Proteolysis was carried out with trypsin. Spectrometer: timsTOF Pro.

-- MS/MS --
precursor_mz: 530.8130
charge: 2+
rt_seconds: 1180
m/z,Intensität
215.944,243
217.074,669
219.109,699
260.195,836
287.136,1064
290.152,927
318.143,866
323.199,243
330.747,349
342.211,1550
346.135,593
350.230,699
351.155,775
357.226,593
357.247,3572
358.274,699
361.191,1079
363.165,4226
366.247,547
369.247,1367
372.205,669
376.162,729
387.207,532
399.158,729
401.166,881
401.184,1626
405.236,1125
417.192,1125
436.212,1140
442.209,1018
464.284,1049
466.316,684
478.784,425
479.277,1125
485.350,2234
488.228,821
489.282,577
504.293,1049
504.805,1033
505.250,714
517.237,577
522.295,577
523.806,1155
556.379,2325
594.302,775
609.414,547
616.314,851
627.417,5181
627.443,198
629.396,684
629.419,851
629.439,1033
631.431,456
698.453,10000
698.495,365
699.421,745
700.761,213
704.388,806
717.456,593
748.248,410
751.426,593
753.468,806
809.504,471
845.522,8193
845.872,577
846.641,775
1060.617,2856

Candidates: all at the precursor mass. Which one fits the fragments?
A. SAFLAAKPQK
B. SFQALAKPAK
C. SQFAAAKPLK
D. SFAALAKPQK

SQFAAAKPLK, candidate C.

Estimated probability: 99%
Fragment matches: y2 260.195, y3 357.247, y5 556.379, y6 627.417, y7 698.453, y8 845.522, b3 363.165, y9-NH3++ 478.784, b3-NH3 346.135, precursor-NH3++ 522.295, precursor 1060.617, int AAAK 342.211